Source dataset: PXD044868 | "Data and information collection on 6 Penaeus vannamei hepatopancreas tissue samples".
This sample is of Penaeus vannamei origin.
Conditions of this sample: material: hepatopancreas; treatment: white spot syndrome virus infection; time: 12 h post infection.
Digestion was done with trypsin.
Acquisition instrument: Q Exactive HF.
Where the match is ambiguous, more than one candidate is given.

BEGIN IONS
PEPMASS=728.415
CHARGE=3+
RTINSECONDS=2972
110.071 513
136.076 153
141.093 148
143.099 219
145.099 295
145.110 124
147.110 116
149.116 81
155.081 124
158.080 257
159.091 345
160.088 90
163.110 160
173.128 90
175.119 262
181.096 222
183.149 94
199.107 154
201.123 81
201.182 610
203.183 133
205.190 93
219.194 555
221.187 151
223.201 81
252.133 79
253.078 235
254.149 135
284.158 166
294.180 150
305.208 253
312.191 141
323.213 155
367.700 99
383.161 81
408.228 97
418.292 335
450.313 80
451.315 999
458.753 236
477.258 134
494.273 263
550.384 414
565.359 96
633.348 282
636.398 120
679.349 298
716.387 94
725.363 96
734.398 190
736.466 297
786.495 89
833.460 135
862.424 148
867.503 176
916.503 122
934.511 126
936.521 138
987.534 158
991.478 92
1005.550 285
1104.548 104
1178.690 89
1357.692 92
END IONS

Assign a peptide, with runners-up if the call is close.
1) [+304.2054]-GDGVTVTAPTIMWVK[+304.2054] (confidence 99%)

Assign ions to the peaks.
- immonium W, 159.091
- PTI-H2O internal, 294.180
- PTI internal, 312.191
- y1, 451.315
- b2, 477.258
- y2, 550.384
- b4, 633.348
- b5-H2O, 716.387
- b5, 734.398
- y3, 736.466
- b6, 833.460
- y4, 867.503
- b7-H2O, 916.503
- b7, 934.511
- b8-H2O, 987.534
- b8, 1005.550
- y7, 1178.690

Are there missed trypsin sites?
No missed sites.